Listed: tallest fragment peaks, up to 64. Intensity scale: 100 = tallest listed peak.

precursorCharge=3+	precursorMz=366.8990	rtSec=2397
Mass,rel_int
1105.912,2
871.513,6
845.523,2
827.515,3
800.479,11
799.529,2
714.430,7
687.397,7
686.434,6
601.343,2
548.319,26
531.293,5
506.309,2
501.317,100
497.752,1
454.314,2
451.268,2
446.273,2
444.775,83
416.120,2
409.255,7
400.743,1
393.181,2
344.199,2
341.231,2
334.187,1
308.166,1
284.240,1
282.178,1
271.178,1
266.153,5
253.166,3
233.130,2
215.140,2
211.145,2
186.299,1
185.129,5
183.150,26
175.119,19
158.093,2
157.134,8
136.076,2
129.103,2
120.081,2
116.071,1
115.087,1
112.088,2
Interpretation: PLALRPYLR
ID confidence: 99%
Modifications: none; Theoretical neutral mass: 1097.6709 Da; Share of listed intensity explained: 87%; Bond coverage: 6 of 8; From protein: Proto-oncogene serine/threonine-protein kinase mos (MOS, P00540); Observed mass: 1097.675 Da; Residues whose order the peaks leave open: L4-R5, Y7-L8
Assignments:
501.32	y8++
444.78	y7++
548.32	y4+
183.15	a2+
175.12	y1+
800.48	y6-NH3+
157.13	internal LA-CO
687.40	y5-NH3+
409.26	y6++
871.51	y7-NH3+
531.29	y4-NH3+
185.13	internal LA
266.15	y4-NH3++
158.09	y1-NH3+
341.23	internal ALR
136.08	immonium Y
451.27	y3+
211.15	b2+
344.20	y5-NH3++
112.09	immonium R-NH3
454.31	internal LALR
271.18	y2-NH3+
400.74	y6-NH3++

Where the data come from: Sampled organism(s): Homo sapiens. The fragmentation method was HCD.